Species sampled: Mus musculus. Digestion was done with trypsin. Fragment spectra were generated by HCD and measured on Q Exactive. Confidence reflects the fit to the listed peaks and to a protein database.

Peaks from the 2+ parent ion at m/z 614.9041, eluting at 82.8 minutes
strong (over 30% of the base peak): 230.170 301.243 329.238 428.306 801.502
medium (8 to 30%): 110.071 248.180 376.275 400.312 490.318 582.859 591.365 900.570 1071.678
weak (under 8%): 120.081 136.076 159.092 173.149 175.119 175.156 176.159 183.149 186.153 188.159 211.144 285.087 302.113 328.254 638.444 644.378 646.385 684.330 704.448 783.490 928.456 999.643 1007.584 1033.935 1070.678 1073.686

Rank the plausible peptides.
[TMT6plex]-VVPITNK[TMT6plex] [99%]

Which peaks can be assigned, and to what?
230.170: tag ion, 329.238: b1, 801.502: y5, 428.306: b2, 301.243: a1, 591.365: y3, 376.275: y1, 900.570: y6, 400.312: a2, 490.318: y2, 704.448: y4, 183.149: internal PI-CO, 638.444: b4, 211.144: internal PI, 783.490: y5-H2O